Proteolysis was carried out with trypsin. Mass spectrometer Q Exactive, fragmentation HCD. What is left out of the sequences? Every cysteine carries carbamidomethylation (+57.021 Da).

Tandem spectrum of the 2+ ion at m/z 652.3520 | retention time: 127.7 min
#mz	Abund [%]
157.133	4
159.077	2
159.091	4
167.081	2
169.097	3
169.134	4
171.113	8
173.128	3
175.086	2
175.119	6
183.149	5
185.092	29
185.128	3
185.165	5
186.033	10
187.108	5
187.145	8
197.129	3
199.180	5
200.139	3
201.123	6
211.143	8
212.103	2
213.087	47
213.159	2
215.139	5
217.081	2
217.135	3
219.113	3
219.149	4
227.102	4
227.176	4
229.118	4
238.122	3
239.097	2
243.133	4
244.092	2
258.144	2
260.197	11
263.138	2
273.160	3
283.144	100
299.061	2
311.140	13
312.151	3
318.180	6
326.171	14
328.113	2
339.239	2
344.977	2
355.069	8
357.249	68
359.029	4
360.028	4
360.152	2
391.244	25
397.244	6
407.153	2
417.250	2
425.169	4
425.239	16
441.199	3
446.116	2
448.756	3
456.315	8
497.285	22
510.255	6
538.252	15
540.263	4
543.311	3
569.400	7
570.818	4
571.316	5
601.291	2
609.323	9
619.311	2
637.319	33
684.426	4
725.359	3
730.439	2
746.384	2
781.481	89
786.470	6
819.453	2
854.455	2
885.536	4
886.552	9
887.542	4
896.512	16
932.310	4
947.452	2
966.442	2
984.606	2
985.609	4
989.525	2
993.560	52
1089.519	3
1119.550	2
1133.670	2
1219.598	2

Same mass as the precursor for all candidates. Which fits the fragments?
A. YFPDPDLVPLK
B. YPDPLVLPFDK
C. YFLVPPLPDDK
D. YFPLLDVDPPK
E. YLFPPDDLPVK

Which one? A, YFPDPDLVPLK.

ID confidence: high
Peak annotations: 260.197 [y2] | 357.249 [y3] | 456.315 [y4] | 569.400 [y5] | 684.426 [y6] | 781.481 [y7] | 391.244 [y7++] | 896.512 [y8] | 448.756 [y8++] | 993.560 [y9] | 497.285 [y9++] | 570.818 [y10++] | 311.140 [b2] | 947.452 [b8] | 339.239 [y3-H2O] | 283.144 [a2] | 169.134 [int. VP-CO] | 183.149 [int. PL-CO] | 185.092 [int. PD-CO] | 185.165 [int. LV-CO] | 197.129 [int. VP] | 201.123 [int. DL-CO] | 211.143 [int. PL] | 213.087 [int. PD] | 213.159 [int. LV] | 229.118 [int. DL] | 326.171 [int. PDL] | 328.113 [int. DPD] | 425.169 [int. PDPD] | 425.239 [int. PDLV] | 441.199 [int. DPDL] | 538.252 [int. PDPDL] | 637.319 [int. PDPDLV] | 571.316 [y10++ isotope]
Probable co-eluting peptide: VAFVVGNEILIK, 2+, precursor 651.39. Ions: 171.113 [b2] | 318.180 [b3] | 417.250 [b4] | 786.470 [y7] | 885.536 [y8] | 984.606 [y9]